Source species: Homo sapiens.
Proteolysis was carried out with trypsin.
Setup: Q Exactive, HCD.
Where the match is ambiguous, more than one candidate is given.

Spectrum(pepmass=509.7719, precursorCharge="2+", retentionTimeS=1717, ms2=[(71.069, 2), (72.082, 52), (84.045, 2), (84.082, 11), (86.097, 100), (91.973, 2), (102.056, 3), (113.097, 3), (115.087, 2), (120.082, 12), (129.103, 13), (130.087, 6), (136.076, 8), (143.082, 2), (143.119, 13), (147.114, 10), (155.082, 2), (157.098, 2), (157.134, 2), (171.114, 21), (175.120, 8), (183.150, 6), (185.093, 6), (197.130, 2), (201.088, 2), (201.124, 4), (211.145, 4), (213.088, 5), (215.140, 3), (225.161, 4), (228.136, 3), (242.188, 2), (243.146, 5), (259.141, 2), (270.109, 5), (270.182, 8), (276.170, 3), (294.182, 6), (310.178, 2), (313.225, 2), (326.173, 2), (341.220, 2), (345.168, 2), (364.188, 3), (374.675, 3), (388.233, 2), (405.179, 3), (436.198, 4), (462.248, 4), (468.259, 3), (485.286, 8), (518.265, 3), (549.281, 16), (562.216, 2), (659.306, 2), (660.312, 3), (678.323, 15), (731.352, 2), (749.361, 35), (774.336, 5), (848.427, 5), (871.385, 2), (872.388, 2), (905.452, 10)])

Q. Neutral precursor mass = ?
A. 1017.529 Da [(m/z − 1.00728) × 2].

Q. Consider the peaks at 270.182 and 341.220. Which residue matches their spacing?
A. Subtraction gives 71.038, which matches the residue mass of alanine (A) (71.037).

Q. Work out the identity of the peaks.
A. 175.120 (y1 +R) | 276.170 (y2 +T) | 462.248 (y3 +W) | 549.281 (y4 +S) | 678.323 (y5 +E) | 749.361 (y6 +A) | 848.427 (y7 +V) | 905.452 (y8 +G) | 171.114 (b2 +LG) | 270.182 (b3 +V) | 341.220 (b4 +A) | 259.141 (y2-NH3) | 660.312 (y5-H2O) | 731.352 (y6-H2O) | 143.119 (a2) | 242.188 (a3) | 313.225 (a4) | 129.103 (internal GV-CO) | 157.098 (internal GV) | 201.088 (internal AE) | 228.136 (internal GVA) | 72.082 (immonium V) | 84.045 (immonium E-H2O) | 86.097 (immonium L/I) | 102.056 (immonium E)

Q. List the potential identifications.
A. LGVAESWTR
Confidence in the match: very high, 99%

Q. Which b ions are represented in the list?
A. b2, b3 and b4.

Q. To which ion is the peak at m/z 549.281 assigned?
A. The m/z 549.281 peak is y4, meaning the last 4 residues (SWTR), charge 1+.

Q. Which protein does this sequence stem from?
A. Peptidyl-tRNA hydrolase (PTRH1, Q86Y79), residues 60 to 68.